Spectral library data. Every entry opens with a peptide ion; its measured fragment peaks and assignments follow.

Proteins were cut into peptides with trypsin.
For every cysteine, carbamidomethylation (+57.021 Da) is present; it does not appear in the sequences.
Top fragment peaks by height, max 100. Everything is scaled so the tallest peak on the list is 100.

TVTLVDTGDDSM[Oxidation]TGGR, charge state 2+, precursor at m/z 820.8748
[110.072,21]
[129.102,13]
[136.076,14]
[173.128,43] "a2"
[175.119,28] "y1"
[187.144,40] "internal TL-28"
[201.123,45] "b2"
[215.139,27] "internal TL"
[237.135,8]
[244.165,13]
[284.161,36] "b3-18"
[302.154,8]
[302.171,58] "b3"
[303.324,23]
[305.184,8]
[313.188,7]
[318.177,7]
[350.134,14]
[350.217,42]
[397.244,53] "b4-18"
[415.254,12] "b4"
[417.176,8]
[449.286,14]
[496.312,8] "b5-18"
[578.329,27]
[609.260,26]
[624.274,13] "y6"
[692.372,14]
[709.352,8]
[788.384,8]
[793.414,10]
[803.371,29]
[847.349,9] "y9-64"
[911.347,36] "y9"
[948.394,13] "y10-64"
[1012.399,42] "y10"
[1063.433,53] "y11-64"
[1109.417,10] "y11-18"
[1127.422,100] "y11"
[1162.500,25] "y12-64"
[1226.498,45] "y12"
[1339.596,10]
[1440.625,11] "y14"
Confidence: 99%

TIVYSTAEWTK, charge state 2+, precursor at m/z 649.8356
[101.071,7]
[110.071,5]
[120.081,18]
[129.102,9] "y1-18"
[130.065,1]
[130.086,5] "y1-17"
[136.076,15] "Y immonium"
[142.122,2]
[143.118,3]
[147.113,7] "y1"
[159.092,1] "W immonium"
[173.127,2]
[175.119,2]
[185.165,2] "internal IV-28"
[187.144,100] "a2"
[201.123,2]
[213.160,2] "internal IV"
[214.364,23]
[215.139,51] "b2"
[219.149,9]
[221.128,18]
[228.134,2]
[235.144,8]
[244.165,3]
[247.143,2]
[248.160,2] "y2"
[249.123,3]
[314.206,10] "b3"
[329.181,2]
[334.139,2]
[389.166,2] "internal STAE"
[434.239,14] "y3"
[543.791,2]
[545.270,2] "y4-18"
[563.283,6] "y4"
[594.319,2]
[634.316,5] "y5"
[725.362,7]
[735.364,5] "y6"
[750.360,2]
[757.443,8]
[822.397,21] "y7"
[838.445,7]
[939.491,2]
[967.449,2] "y8-18"
[985.460,27] "y8"
[1048.511,2]
[1049.513,7]
[1053.534,9]
[1084.525,29] "y9"
Confidence: 98%